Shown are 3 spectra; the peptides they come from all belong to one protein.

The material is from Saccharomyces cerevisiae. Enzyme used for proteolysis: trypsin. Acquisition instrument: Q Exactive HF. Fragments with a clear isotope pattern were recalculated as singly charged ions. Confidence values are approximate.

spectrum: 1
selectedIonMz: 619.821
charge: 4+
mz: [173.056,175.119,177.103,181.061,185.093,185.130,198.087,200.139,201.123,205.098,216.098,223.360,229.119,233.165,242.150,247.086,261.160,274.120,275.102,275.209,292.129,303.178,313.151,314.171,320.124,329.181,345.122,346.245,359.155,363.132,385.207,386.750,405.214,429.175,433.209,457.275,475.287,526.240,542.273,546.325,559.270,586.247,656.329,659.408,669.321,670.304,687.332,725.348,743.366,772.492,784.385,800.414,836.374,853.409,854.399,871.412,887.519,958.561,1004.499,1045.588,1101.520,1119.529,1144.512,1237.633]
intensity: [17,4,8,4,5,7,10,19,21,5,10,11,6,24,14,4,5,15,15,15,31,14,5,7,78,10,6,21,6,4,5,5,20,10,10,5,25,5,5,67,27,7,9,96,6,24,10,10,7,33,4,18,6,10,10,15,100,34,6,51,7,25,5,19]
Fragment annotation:
ion	m/z
b2	173.056
int(GF-CO)	177.103
int(PS)	185.093
int(LA)	185.130
int(QS-H2O)	198.087
int(AK)	200.139
int(SL)	201.123
int(GF)	205.098
int(QS)	216.098
int(N(+0.98)L)	229.119
int(FI-CO)	233.165
int(IQ)	242.150
int(FI)	261.160
y2	275.209
a3	292.129
int(PSQ)	313.151
int(LAE)	314.171
b3	320.124
int(IQS)	329.181
y3	346.245
int(KDD)	359.155
int(LAEA)	385.207
y7++	386.750
a4	405.214
b4	433.209
y4-H2O	457.275
y4	475.287
y5	546.325
int(PSQSAN(+0.98))	586.247
y6	659.408
b7-H2O	743.366
y7	772.492
y8	887.519
y9	958.561
b9	1004.499
y10	1045.588
b10	1119.529
Suggested sequence: N(+0.98)GFIQSLKDDPSQSAN(+0.98)LLAEAKK
Confidence: 0.98
Next best: -

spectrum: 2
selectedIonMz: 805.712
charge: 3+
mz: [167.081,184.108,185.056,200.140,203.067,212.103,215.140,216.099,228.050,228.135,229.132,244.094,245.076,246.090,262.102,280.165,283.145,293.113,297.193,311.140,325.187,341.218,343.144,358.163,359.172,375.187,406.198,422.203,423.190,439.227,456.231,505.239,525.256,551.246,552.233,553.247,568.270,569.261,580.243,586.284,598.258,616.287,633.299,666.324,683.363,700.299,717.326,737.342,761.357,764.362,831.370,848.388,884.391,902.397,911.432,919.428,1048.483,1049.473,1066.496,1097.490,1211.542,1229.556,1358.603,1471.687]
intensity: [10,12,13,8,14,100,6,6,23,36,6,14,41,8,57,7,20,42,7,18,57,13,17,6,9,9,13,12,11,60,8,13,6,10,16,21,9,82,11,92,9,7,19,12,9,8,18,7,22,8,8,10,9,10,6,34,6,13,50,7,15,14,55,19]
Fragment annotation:
ion	m/z
int(PN-CO)	184.108
int(LN-CO)	200.140
int(PN)	212.103
int(QS)	216.099
int(LN)	228.135
y2-H2O	244.094
y2-NH3	245.076
int(NM)	246.090
y2	262.102
int(FY-CO)	283.145
int(YE)	293.113
int(FY)	311.140
int(PNL)	325.187
int(ILN)	341.218
int(NMP)	343.144
y3-NH3	358.163
y3	375.187
int(YEI)	406.198
int(PNLN)	439.227
int(LNMP)	456.231
b4	505.239
y5-H2O	568.270
y5-NH3	569.261
y5	586.284
b5	633.299
y6-NH3	700.299
y6	717.326
b6	761.357
y7	831.370
b7	848.388
b8-NH3	902.397
b8	919.428
b9-H2O	1048.483
b9-NH3	1049.473
b9	1066.496
b10-H2O	1211.542
b10	1229.556
b11	1358.603
b12	1471.687
Suggested sequence: FNKDQQSAFYEILNMPNLNE
Confidence: 0.99
Next best: -

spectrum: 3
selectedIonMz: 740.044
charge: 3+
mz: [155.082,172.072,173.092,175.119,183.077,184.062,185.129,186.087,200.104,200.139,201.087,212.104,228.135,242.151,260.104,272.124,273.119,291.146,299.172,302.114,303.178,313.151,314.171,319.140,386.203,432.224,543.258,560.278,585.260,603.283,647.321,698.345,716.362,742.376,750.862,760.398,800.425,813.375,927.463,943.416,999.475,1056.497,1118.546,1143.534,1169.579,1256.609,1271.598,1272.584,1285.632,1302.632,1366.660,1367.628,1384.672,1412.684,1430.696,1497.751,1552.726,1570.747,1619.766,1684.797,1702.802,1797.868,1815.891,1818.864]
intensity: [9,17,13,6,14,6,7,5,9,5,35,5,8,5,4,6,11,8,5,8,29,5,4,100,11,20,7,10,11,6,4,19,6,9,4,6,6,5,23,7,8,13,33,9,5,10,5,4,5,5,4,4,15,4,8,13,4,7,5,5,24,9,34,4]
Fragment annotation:
ion	m/z
b2	172.072
int(LA)	185.129
int(AN)	186.087
int(NL-CO)	200.139
y2-H2O	201.087
int(NL)	228.135
int(IQ)	242.151
y3-H2O	272.124
int(SAN)	273.119
a3	291.146
int(ANL)	299.172
b3-NH3	302.114
int(PSQ)	313.151
int(LAE)	314.171
b3	319.140
int(SANL)	386.203
b4	432.224
b5-NH3	543.258
b5	560.278
int(PSQSAN)	585.260
b6	647.321
b7	760.398
b10	1118.546
b12	1302.632
b13-H2O	1412.684
b13	1430.696
b15-H2O	1570.747
b16-H2O	1684.797
b16	1702.802
b17-H2O	1797.868
b17	1815.891
Suggested sequence: NGFIQSLKDDPSQSANLLAEA
Confidence: 0.90
Next best: -

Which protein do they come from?
Immunoglobulin G-binding protein A (spa, P38507, Staphylococcus aureus).

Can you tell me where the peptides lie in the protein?
FNKDQQSAFYEILNMPNLNE (100-119), NGFIQSLKDDPSQSANLLAEA (181-201), NGFIQSLKDDPSQSANLLAEAKK (181-203).

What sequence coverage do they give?
8% of the sequence (43 out of 508 residues).